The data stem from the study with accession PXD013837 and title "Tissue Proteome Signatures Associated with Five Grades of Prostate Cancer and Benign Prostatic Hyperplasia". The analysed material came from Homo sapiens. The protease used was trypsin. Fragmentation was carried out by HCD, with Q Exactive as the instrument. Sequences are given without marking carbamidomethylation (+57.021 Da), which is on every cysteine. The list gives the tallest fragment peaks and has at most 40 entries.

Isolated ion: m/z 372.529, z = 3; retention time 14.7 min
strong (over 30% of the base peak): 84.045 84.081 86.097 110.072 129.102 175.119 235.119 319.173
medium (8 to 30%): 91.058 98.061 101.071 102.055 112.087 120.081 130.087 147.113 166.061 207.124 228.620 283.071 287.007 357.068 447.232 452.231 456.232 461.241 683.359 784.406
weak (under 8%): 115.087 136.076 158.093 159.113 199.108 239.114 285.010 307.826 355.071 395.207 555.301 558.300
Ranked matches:
#1 PPHTQVHGSR (confidence 99%)
Theoretical neutral mass: 1114.5632 Da; Share of listed intensity explained: 45%; Protein match: Basement membrane-specific heparan sulfate proteoglycan core protein (HSPG2, P98160); Measured neutral mass: 1114.565 Da; Order taken from the database: G8-S9
Fragment annotation: 84.045 Imm-Q-NH3 | 101.071 Imm-Q | 110.072 Imm-H | 112.087 Imm-R-NH3 | 158.093 y1-NH3 | 175.119 y1 | 228.620 y4²⁺ | 307.826 y8³⁺ | 319.173 y3 | 452.231 y8-H2O²⁺ | 456.232 y4 | 461.241 y8²⁺ | 555.301 y5 | 683.359 y6 | 784.406 y7